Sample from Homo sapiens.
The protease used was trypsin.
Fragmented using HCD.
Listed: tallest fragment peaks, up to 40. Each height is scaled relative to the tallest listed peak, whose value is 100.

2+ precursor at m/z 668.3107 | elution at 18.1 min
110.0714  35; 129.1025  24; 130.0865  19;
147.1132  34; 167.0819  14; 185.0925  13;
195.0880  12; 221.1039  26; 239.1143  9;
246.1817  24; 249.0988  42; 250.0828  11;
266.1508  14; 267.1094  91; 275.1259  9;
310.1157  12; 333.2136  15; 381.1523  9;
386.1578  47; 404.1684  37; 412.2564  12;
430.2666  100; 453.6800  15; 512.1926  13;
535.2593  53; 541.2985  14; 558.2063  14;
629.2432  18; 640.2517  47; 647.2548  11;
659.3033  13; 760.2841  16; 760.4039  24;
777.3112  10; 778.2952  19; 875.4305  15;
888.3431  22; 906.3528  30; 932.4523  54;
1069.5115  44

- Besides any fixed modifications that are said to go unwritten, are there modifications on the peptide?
  Yes, specifically deamidation on N5.

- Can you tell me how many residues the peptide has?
  Number of residues: 12.

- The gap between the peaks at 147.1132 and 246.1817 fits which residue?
  A gap of 99.0685 fits valine (V), residue mass 99.0684.

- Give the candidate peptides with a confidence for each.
  EHHGN[+0.9840]AMQPSVK (confidence 99%)

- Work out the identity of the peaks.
  110.0714 -> Imm-H, 129.1025 -> y1-H2O, 130.0865 -> y1-NH3, 147.1132 -> y1, 167.0819 -> internal PS-H2O, 185.0925 -> internal PS, 195.0880 -> internal HG, 239.1143 -> a2, 246.1817 -> y2, 249.0988 -> b2-H2O, 267.1094 -> b2, 275.1259 -> internal HH, 310.1157 -> internal HGN[+0.9840], 333.2136 -> y3, 381.1523 -> internal HGN[+0.9840]A, 386.1578 -> b3-H2O, 404.1684 -> b3, 412.2564 -> y4-H2O, 430.2666 -> y4, 453.6800 -> b8^2, 535.2593 -> y10^2, 541.2985 -> y5-NH3, 558.2063 -> b5-H2O, 629.2432 -> b6-H2O, 647.2548 -> b6, 659.3033 -> precursor-H2O^2, 760.2841 -> b7-H2O, 760.4039 -> y7, 778.2952 -> b7, 875.4305 -> y8, 888.3431 -> b8-H2O, 906.3528 -> b8, 932.4523 -> y9, 1069.5115 -> y10

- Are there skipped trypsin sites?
  It has none.